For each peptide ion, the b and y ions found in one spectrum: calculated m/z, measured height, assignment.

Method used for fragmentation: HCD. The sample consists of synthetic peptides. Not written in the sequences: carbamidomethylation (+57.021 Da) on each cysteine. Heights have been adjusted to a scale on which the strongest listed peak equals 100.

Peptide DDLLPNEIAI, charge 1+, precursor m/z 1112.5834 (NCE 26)
344.145  15 <b3>
457.229  6 <b4>
656.361  100 <y6>
769.445  3 <y7>
797.368  20 <b7>
910.452  21 <b8>
981.489  7 <b9>

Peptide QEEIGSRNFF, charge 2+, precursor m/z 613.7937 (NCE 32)
166.086  11 <y1>
258.108  9 <b2>
313.155  3 <y2>
387.151  10 <b3>
420.722  1 <y7^2+>
457.720  1 <b8^2+>
500.235  1 <b4>
531.254  7 <b9^2+>
583.299  4 <y4>
670.331  12 <y5>
727.352  100 <y6>
800.390  1 <b7>
840.436  35 <y7>
914.433  2 <b8>
969.479  43 <y8>
1061.501  1 <b9>
1098.521  8 <y9>

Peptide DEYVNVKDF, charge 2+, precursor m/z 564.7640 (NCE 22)
166.086  17 <y1>
245.077  99 <b2>
281.113  22 <y2>
361.198  1 <y6^2+>
408.140  71 <b3>
409.208  39 <y3>
442.729  39 <y7^2+>
482.225  4 <b8^2+>
507.209  25 <b4>
508.277  17 <y4>
621.251  9 <b5>
622.320  100 <y5>
720.320  20 <b6>
721.388  78 <y6>
848.415  2 <b7>
884.451  95 <y7>
963.442  21 <b8>

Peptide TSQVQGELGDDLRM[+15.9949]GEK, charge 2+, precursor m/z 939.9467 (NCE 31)
317.146  76 <b3>
416.214  44 <b4>
544.273  35 <b5>
732.343  27 <y13^2+>
749.397  29 <y6>
781.878  42 <y14^2+>
864.424  29 <y7>
1036.473  87 <y9>
1149.557  29 <y10>
1335.621  100 <y12>
1463.679  76 <y13>

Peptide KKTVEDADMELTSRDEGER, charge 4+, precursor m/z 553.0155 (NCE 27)
129.102  15 <b2^2+>
175.119  8 <y1>
257.197  2 <b2>
258.145  1 <b7^3+>
293.682  2 <b5^2+>
351.195  9 <b6^2+>
354.844  2 <y9^3+>
361.183  4 <y3>
386.714  8 <b7^2+>
424.696  11 <y7^2+>
441.538  6 <y11^3+>
444.227  23 <b8^2+>
457.313  1 <b4>
475.220  46 <y8^2+>
479.881  1 <y12^3+>
490.226  5 <y4>
509.747  8 <b9^2+>
531.762  86 <y9^2+>
574.269  13 <b10^2+>
586.356  5 <b5>
596.284  100 <y10^2+>
605.253  2 <y5>
630.811  5 <b11^2+>
661.804  57 <y11^2+>
681.334  2 <b12^2+>
694.320  4 <y18^3+>
701.383  6 <b6>
719.317  60 <y12^2+>
754.836  13 <y13^2+>
772.420  5 <b7>
812.349  12 <y14^2+>
876.871  2 <y15^2+>
887.447  12 <b8>
1018.487  3 <b9>
1147.530  2 <b10>

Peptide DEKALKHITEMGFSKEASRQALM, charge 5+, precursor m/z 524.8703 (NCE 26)
150.058  100 <y1>
245.077  3 <b2>
263.142  5 <y2>
389.212  2 <b10^3+>
411.727  4 <b7^2+>
432.892  3 <b11^3+>
442.227  2 <y12^3+>
444.209  1 <b4>
468.269  8 <b8^2+>
517.277  2 <y9^2+>
518.793  2 <b9^2+>
557.293  5 <b5>
560.793  4 <y10^2+>
583.314  27 <b10^2+>
615.645  2 <b16^3+>
618.339  3 <y5>
634.327  5 <y11^2+>
648.834  3 <b11^2+>
662.838  15 <y12^2+>
677.345  9 <b12^2+>
685.388  2 <b6>
720.369  3 <b19^3+>
728.358  2 <y13^2+>
750.879  5 <b13^2+>
786.734  17 <b21^3+>
794.395  5 <b14^2+>
858.443  1 <b15^2+>

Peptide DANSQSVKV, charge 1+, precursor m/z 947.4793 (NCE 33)
187.071  29 <b2>
246.181  100 <y2>
301.114  86 <b3>
388.146  88 <b4>
432.282  63 <y4>
603.237  87 <b6>
647.372  37 <y6>